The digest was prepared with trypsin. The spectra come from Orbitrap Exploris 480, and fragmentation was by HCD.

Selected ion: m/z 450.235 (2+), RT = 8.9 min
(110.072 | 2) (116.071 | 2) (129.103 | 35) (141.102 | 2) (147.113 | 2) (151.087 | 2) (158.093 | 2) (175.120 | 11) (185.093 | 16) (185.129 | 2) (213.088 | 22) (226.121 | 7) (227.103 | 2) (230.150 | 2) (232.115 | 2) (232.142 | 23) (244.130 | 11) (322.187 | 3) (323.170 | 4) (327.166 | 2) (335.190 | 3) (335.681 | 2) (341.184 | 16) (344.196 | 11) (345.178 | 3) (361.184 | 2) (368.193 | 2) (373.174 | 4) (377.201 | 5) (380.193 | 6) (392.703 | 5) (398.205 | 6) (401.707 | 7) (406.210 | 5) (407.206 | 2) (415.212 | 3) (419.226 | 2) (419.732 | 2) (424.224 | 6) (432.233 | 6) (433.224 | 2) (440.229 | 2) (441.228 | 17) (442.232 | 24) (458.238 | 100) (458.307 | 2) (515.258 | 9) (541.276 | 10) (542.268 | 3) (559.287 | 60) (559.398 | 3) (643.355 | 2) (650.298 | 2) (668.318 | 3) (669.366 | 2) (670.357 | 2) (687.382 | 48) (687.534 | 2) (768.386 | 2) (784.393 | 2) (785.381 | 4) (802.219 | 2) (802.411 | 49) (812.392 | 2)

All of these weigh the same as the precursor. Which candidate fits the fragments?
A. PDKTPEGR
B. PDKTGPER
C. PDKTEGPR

It is A, PDKTPEGR. Tally of matched b and y ions: 12 for A, 10 for B and 10 for C.

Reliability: 0.99
Labelled peaks:
- 458.24: y4
- 559.29: y5
- 802.41: y7
- 687.38: y6
- 442.23: b4
- 232.14: y2
- 213.09: b2
- 441.23: precursor-H2O^2
- 185.09: a2
- 341.18: b3
- 244.13: int. DK
- 344.20: y6^2
- 175.12: y1
- 541.28: y5-H2O
- 401.71: y7^2
- 424.22: b4-H2O
- 392.70: y7-H2O^2
- 323.17: b3-H2O
- 785.38: y7-NH3
- 345.18: int. DKT
- 335.19: y6-H2O^2
- 158.09: y1-NH3
- 669.37: y6-H2O
- 670.36: y6-NH3
- 227.10: int. PE
- 230.15: int. KT
- 784.39: y7-H2O
- 327.17: int. DKT-H2O
- 440.23: y4-H2O
- 361.18: y3
- 335.68: y6-NH3^2